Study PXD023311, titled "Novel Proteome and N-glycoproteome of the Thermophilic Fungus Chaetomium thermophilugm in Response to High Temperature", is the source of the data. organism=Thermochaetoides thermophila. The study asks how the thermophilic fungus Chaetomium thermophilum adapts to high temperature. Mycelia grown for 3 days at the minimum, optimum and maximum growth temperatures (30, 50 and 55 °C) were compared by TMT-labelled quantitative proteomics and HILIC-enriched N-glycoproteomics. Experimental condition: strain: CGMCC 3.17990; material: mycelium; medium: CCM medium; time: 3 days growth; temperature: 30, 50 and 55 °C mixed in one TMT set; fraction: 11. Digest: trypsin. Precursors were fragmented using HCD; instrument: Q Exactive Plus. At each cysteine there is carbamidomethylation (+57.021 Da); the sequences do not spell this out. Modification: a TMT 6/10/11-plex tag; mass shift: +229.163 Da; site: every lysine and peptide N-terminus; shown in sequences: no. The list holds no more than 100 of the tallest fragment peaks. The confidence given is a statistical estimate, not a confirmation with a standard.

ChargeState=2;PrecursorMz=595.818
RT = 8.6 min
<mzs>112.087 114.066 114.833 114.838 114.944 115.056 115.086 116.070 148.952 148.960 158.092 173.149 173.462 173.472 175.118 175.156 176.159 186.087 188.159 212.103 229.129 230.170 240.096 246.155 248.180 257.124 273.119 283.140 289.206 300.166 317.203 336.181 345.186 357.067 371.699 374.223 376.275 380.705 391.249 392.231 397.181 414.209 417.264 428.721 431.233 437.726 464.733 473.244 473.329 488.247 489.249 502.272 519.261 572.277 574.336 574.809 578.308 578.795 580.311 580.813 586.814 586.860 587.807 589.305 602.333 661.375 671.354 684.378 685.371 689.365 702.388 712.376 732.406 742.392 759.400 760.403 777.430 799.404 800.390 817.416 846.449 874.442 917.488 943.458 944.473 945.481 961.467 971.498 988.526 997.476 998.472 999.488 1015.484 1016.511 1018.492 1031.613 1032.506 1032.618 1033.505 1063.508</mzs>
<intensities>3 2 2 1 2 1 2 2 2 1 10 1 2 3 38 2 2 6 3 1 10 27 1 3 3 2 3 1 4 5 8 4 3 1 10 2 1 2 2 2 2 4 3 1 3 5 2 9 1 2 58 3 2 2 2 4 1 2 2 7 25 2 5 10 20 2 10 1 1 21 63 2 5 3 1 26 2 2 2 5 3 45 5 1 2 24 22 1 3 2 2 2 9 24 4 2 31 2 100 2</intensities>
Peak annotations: {"112.087": "immonium R-NH3", "158.092": "y1-NH3", "175.118": "y1", "186.087": "int. AN", "229.129": "y2-NH3", "230.170": "whole tag", "246.155": "y2", "257.124": "int. ANA", "273.119": "int. SAN", "289.206": "a1", "300.166": "y3-NH3", "317.203": "b1", "374.223": "b2", "414.209": "y4-NH3", "428.721": "y9-H2O++", "431.233": "y4", "437.726": "y9++", "489.249": "b3", "502.272": "y5", "572.277": "y6-NH3", "574.336": "a4", "586.814": "precursor-H2O++", "589.305": "y6", "602.333": "b4", "661.375": "a5", "671.354": "b5-H2O", "684.378": "y7-H2O", "689.365": "b5", "702.388": "y7", "732.406": "a6", "742.392": "b6-H2O", "760.403": "b6", "799.404": "y8-H2O", "800.390": "y8-NH3", "817.416": "y8", "846.449": "a7", "874.442": "b7", "917.488": "a8", "945.481": "b8", "988.526": "a9", "999.488": "b9-NH3", "1016.511": "b9"}
Peptide matches:
- SGDISANAAR | 99%
PTMs: only the fixed ones
Elemental formula: C45[13C]4H84N15[15N]O18
Calculated mass: 1189.6254 Da
Explained intensity: 63%
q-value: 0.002
Organism: Chaetomium thermophilum
Measured neutral mass: 1189.621 Da
Peptide ends: one end was not made by the enzyme
Order not shown by the fragments: none